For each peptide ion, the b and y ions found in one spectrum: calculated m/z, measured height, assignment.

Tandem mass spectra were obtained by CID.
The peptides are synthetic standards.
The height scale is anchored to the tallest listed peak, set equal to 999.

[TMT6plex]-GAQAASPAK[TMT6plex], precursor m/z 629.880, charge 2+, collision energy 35
287.192 140 b1
316.202 30 y4(2+)
358.229 140 b2
376.276 519 y1
387.240 20 y6(2+)
447.313 210 y2
451.269 60 y7(2+)
486.287 679 b3
486.787 90 y8(2+)
544.366 999 y3
557.324 789 b4
702.435 350 y5
715.394 949 b6
773.472 569 y6
812.446 130 b7
883.484 220 b8
901.530 250 y7
972.568 110 y8

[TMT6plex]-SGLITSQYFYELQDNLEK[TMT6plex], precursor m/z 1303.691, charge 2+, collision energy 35
374.224 60 b2
376.276 120 y1
487.308 440 b3
505.318 180 y2
600.392 470 b4
618.402 130 y3
701.440 310 b5
732.445 999 y4
788.472 180 b6
845.930 20 y11(2+)
847.472 330 y5
916.530 599 b7
975.531 310 y6
1003.999 20 y14(2+)
1060.541 20 y15(2+)
1079.593 629 b8
1088.615 639 y7
1217.657 460 y8
1226.662 699 b9
1380.721 579 y9
1389.725 380 b10
1518.768 619 b11
1527.789 559 y10
1631.852 290 b12
1690.853 440 y11
1759.910 160 b13
1818.911 120 y12
1874.937 579 b14
1905.943 280 y13
1988.980 80 b15

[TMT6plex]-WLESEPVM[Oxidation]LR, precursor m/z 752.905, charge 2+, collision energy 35
288.203 30 y2
416.250 320 b1
435.238 20 y3
529.334 230 b2
631.360 500 y5
658.376 490 b3
745.408 80 b4
760.402 20 y6
847.434 330 y7
874.451 999 b5
971.504 30 b6
976.477 180 y8
1070.572 190 b7
1089.561 280 y9
1217.607 70 b8
1330.691 70 b9

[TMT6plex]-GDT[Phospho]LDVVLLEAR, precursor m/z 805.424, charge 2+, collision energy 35
246.156 110 y2
287.192 30 b1
375.199 40 y3
400.255 10 y7(2+)
402.219 260 b2
457.769 20 y8(2+)
488.283 60 y4
583.233 70 b3
601.367 140 y5
604.818 30 y10(2+)
662.331 10 y11(2+)
696.317 30 b4
700.435 999 y6
799.504 110 y7
811.344 80 b5
910.412 110 b6
914.531 200 y8
1009.480 120 b7
1027.615 809 y9
1122.565 90 b8
1208.629 60 y10
1235.649 70 b9
1323.656 10 y11
1364.691 90 b10
1435.728 30 b11

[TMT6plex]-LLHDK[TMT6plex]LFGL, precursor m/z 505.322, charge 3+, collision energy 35
189.123 27 y2
297.202 233 b3(2+)
336.192 68 y3
343.254 68 b1
354.716 520 b4(2+)
449.276 55 y4
456.338 411 b2
461.284 999 y6(2+)
529.813 41 y7(2+)
533.345 246 b5(2+)
586.355 110 y8(2+)
589.887 246 b6(2+)
593.397 219 b3
663.421 68 b7(2+)
691.932 68 b8(2+)
708.424 27 b4
806.534 205 y5
921.561 55 y6

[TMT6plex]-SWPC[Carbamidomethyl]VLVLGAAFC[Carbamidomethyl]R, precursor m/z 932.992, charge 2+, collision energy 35
317.202 193 b1
482.218 36 y3
503.282 349 b2
503.779 108 y9(2+)
553.255 60 y4
600.334 12 b3
624.292 48 y5
633.328 12 y11(2+)
681.314 265 y6
681.855 132 y12(2+)
760.365 108 b4
774.894 72 y13(2+)
794.398 277 y7
859.433 205 b5
893.466 253 y8
972.517 217 b6
1006.550 241 y9
1071.586 253 b7
1105.619 84 y10
1184.670 169 b8
1241.691 60 b9
1265.649 72 y11
1312.729 72 b10
1362.702 999 y12
1383.766 60 b11
1530.834 12 b12
1548.781 132 y13
1690.865 36 b13

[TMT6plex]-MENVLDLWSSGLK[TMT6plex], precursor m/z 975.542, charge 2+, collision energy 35
361.211 40 b1
376.276 140 y1
489.360 50 y2
490.253 140 b2
546.381 120 y3
604.296 170 b3
633.413 160 y4
703.365 270 b4
720.445 380 y5
816.449 200 b5
906.525 300 y6
931.476 999 b6
1019.609 759 y7
1044.560 330 b7
1134.636 240 y8
1230.639 170 b8
1247.720 260 y9
1317.671 60 b9
1346.788 90 y10
1404.703 30 b10
1460.831 140 y11
1461.724 100 b11
1574.809 120 b12
1589.874 80 y12

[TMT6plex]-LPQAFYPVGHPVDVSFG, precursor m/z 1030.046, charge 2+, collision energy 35
343.254 150 b1
524.235 10 y5
568.366 50 b3
639.403 100 b4
670.372 420 b10(2+)
718.898 70 b11(2+)
720.356 300 y7
768.432 170 b12(2+)
786.471 300 b5
825.946 729 b13(2+)
857.415 50 y8
858.923 60 y16(2+)
875.480 999 b14(2+)
914.437 140 y9
918.996 320 b15(2+)
949.534 729 b6
992.530 180 b16(2+)
1046.587 30 b7
1110.558 320 y11
1145.656 320 b8
1202.677 280 b9
1273.621 100 y12
1339.736 799 b10
1420.690 40 y13
1491.727 30 y14
1716.838 230 y16

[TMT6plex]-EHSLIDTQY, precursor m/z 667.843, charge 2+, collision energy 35
310.140 80 y2
348.698 70 b4(2+)
359.213 20 b1
405.240 110 b5(2+)
411.187 70 y3
462.753 420 b6(2+)
496.272 90 b2
513.277 280 b7(2+)
526.214 70 y4
577.306 999 b8(2+)
583.304 70 b3
639.298 60 y5
696.388 240 b4
752.383 10 y6
809.472 609 b5
839.415 20 y7
924.499 350 b6
976.473 10 y8
1025.547 200 b7

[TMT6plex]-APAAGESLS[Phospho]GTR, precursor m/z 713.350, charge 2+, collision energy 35
276.167 40 y2
301.207 999 b1
333.188 709 y3
398.260 20 b2
415.176 90 y7(2+)
443.687 30 y8(2+)
469.297 190 b3
479.206 40 y9(2+)
500.186 90 y4
514.724 170 y10(2+)
540.334 210 b4
563.250 70 y11(2+)
597.356 140 b5
613.271 70 y5
700.303 280 y6
726.398 559 b6
813.430 120 b7
829.345 50 y7
886.367 80 y8
926.514 140 b8
957.404 80 y9
1028.441 539 y10
1093.513 20 b9
1125.494 609 y11
1150.534 30 b10
1251.582 210 b11

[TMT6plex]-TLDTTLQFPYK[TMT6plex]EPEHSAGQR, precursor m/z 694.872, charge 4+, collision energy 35
328.167 40 y6(2+)
360.199 20 y3
431.236 20 y4
441.215 60 y8(2+)
444.302 20 b2
456.579 10 y10(3+)
518.268 60 y5
543.284 470 y12(3+)
559.329 60 b3
592.307 220 y13(3+)
634.994 70 y14(3+)
655.327 70 y6
660.377 70 b4
672.688 170 y15(3+)
684.365 30 y10(2+)
706.371 20 y16(3+)
740.053 60 y17(3+)
753.740 70 b15(3+)
761.424 260 b5
765.897 70 y11(2+)
782.751 20 b16(3+)
784.370 20 y7
806.430 30 b17(3+)
814.423 999 y12(2+)
825.437 20 b18(3+)
868.123 50 b19(3+)
874.508 170 b6
881.422 90 y8
884.008 20 b11(2+)
887.957 440 y13(2+)
948.530 120 b12(2+)
951.987 260 y14(2+)
1002.567 180 b7
1008.529 30 y15(2+)
1010.465 20 y9
1061.577 40 b14(2+)
1149.635 50 b8

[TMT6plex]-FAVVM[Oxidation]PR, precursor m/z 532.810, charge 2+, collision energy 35
377.239 500 b1
547.344 500 b3
646.413 999 b4
688.381 500 y6
793.448 999 b5